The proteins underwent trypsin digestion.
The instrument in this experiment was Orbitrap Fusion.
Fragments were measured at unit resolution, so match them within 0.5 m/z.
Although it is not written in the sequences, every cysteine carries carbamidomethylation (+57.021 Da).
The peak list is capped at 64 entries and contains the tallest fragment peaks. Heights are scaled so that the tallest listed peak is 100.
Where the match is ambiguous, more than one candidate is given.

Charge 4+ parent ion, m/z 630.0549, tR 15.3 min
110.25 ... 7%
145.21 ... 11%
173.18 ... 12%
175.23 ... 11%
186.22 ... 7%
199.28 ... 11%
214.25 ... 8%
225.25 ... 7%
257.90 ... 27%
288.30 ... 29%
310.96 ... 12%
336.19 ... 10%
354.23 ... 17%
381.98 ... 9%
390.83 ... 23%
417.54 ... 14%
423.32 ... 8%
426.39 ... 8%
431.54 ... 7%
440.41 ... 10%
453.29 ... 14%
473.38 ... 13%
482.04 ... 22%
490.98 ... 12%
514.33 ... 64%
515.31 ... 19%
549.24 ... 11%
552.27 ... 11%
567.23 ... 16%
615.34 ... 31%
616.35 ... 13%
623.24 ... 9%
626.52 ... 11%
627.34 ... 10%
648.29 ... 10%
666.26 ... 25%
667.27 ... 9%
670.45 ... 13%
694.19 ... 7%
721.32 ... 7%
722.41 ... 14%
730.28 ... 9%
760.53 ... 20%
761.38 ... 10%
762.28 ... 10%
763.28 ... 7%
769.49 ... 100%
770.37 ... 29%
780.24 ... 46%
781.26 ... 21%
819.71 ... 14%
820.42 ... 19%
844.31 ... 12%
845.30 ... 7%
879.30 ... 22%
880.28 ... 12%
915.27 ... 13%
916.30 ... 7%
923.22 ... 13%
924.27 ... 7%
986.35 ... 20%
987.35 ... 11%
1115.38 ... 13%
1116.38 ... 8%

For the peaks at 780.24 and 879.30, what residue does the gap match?
Measured gap 99.06 versus residue mass 99.07: a match to valine (V).

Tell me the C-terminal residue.
Arginine, written R.

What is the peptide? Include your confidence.
ESHVNVNVTPTSHEAANDTPEIR
Match probability: 99%

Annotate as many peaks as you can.
769.49 = y14^2+, 514.33 = y4, 780.24 = b7, 615.34 = y5, 288.30 = y2, 257.90 = y4^2+, 666.26 = b6, 390.83 = b7^2+, 879.30 = b8, 781.26 = b7 M+1, 986.35 = y9, 515.31 = y4 M+1, 354.23 = b3, 567.23 = b5, 453.29 = b4, 1115.38 = y10 or b21^2+, 670.45 = y12^2+, 616.35 = y5 M+1, 915.27 = y8, 490.98 = b9^2+, 880.28 = b8 M+1, 844.31 = y7, 987.35 = y9 M+1, 175.23 = y1, 549.24 = b5-18, 336.19 = b3-18, 648.29 = b6-18, 440.41 = b8^2+, 667.27 = b6 M+1, 730.28 = y6, 845.30 = y7 M+1, 916.30 = y8 M+1, 110.25 = imm H, 721.32 = y13^2+

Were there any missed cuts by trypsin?
Zero missed sites.

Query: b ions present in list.
b3, b4, b5, b6, b7, b8 and b9.

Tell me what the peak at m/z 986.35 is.
What appears at m/z 986.35 is y9, namely the last 9 residues (AANDTPEIR), charge 1+.

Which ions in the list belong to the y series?
y1, y2, y4, y5, y6, y7, y8, y9, y12, y13 and y14.